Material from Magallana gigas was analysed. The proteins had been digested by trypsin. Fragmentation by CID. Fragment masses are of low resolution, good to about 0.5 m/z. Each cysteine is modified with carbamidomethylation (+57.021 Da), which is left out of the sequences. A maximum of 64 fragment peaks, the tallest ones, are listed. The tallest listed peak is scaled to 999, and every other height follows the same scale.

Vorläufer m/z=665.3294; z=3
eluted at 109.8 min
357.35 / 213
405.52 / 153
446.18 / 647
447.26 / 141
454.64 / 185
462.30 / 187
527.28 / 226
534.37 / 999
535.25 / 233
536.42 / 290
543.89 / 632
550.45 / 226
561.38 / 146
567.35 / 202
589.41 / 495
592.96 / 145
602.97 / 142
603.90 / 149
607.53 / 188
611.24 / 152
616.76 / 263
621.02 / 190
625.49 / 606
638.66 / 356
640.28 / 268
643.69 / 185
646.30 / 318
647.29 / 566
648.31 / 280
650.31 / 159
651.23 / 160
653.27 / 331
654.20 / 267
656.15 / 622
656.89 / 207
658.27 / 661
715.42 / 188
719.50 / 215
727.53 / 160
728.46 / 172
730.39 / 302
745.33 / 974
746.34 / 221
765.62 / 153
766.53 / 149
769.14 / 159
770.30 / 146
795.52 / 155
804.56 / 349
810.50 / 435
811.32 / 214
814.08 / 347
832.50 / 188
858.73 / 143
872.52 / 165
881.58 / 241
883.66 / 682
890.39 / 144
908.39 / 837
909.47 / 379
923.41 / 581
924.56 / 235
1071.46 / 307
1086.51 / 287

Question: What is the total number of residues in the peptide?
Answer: 17 amino acid residues.

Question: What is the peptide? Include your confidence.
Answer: DLKPENLLYYSPDPDSK (99%)

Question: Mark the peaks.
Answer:
y4	446.18
y6	658.27
y7	745.33
y8	908.39
y8++	454.64
y9	1071.46
y9++	536.42
y10++	592.96
y15++	883.66
y15+++	589.41
b7	810.50
b8	923.41
b8++	462.30
b9	1086.51
b9++	543.89
b10++	625.49
y6-H2O or y11-H2O++	640.28
y4 13C	447.26
y7 13C	746.34
b7 13C	811.32
y8 13C	909.47

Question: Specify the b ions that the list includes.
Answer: b7, b8, b9 and b10.

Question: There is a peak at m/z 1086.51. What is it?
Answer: Ion: b9. m/z: 1086.51. Corresponds to the first 9 residues (DLKPENLLY), charge 1+.

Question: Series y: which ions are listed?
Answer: y4, y6, y7, y8, y9, y10 and y15.

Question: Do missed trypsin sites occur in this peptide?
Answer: None were missed.